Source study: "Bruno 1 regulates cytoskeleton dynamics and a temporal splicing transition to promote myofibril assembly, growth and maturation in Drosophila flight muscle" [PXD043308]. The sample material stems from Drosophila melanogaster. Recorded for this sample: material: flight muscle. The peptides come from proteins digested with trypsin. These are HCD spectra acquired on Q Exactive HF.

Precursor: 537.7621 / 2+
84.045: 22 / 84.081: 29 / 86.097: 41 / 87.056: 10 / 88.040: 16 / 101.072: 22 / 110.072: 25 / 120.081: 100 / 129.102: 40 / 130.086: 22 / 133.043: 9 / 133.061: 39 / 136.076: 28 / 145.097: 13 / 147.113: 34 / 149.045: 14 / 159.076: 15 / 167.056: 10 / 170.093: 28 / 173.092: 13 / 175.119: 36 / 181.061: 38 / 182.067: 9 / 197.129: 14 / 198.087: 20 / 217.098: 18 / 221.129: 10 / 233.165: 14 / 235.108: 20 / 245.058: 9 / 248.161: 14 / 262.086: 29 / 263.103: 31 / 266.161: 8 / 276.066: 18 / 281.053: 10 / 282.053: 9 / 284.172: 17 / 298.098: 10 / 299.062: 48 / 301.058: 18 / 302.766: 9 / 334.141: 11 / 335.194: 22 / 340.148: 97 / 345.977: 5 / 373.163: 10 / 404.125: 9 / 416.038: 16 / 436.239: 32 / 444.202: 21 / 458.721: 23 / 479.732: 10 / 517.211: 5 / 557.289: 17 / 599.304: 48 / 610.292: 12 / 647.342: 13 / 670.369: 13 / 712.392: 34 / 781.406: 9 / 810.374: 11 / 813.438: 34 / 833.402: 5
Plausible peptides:
* NM[Oxidation]TLYTSTK - very high, 99%
Mods: oxidation on M2; Elemental formula: C45H75N11O17S; Monoisotopic mass: 1073.5063 Da; Intensity explained: 32%; Bonds covered: 7 of 8; Organism: Drosophila melanogaster; Precursor neutral mass: 1073.510 Da; Order not fixed by the main ion series: N1-M2
Annotated peaks: 147.113 = y(1) +K, 248.161 = y(2) +T, 335.194 = y(3) +S, 436.239 = y(4) +T, 599.304 = y(5) +Y, 712.392 = y(6) +L, 813.438 = y(7) +T, 262.086 = b(2) +NM[Oxidation], 129.102 = y(1)-H2O, 130.086 = y(1)-NH3, 198.087 = b(2)-CH4SO, 245.058 = b(2)-NH3, 87.056 = a(1), 84.081 = imm K-NH3, 86.097 = imm L/I, 136.076 = imm Y
Likely also present: DC[Carbamidomethyl]QLIC[Carbamidomethyl]HK/2 at m/z 537.25, with 276.066 = b(2), 284.172 = y(2), 404.125 = b(3), 444.202 = y(3), 517.211 = b(4), 557.289 = y(4), 670.369 = y(5)